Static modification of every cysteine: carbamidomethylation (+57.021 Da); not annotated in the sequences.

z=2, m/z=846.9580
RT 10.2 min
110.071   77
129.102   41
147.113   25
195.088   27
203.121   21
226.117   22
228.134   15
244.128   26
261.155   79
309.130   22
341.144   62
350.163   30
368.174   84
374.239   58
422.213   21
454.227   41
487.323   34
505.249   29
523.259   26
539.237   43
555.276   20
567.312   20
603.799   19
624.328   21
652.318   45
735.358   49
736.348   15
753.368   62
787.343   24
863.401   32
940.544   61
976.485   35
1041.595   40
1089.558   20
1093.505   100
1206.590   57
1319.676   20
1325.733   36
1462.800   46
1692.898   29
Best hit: MVHGNITPENIILNK
Match confidence: 99%
Competing matches: none
PTMs: none | Elemental formula: C74H125N21O22S | Calculated mass: 1691.9029 Da | Explained intensity: 86% | Observed mass: 1691.901 Da
Matched peaks: 1093.505 [b10] | 368.174 [b3] | 261.155 [y2] | 110.071 [imm. H] | 341.144 [int PEN] | 753.368 [b7] | 940.544 [y8] | 374.239 [y3] | 1206.590 [b11] | 735.358 [b7-H2O] | 1462.800 [y13] | 652.318 [b6] | 539.237 [b5] | 454.227 [int PENI] | 129.102 [y1-H2O] | 1041.595 [y9] | 1325.733 [y12] | 487.323 [y4] | 350.163 [b3-H2O] | 1692.898 [precursor] | 195.088 [int HG] | 244.128 [y2-NH3] | 147.113 [y1] | 309.130 [int HGN] | 422.213 [int HGNI] | 203.121 [a2] | 624.328 [a6] | 1319.676 [b12] | 567.312 [int PENII] | 603.799 [b11 2+] | 736.348 [b7-NH3] | 228.134 [int NI]

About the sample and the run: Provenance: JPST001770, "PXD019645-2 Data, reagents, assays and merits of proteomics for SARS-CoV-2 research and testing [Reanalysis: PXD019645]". Proteins were proteolysed with trypsin. Instrument | Orbitrap Fusion Lumos.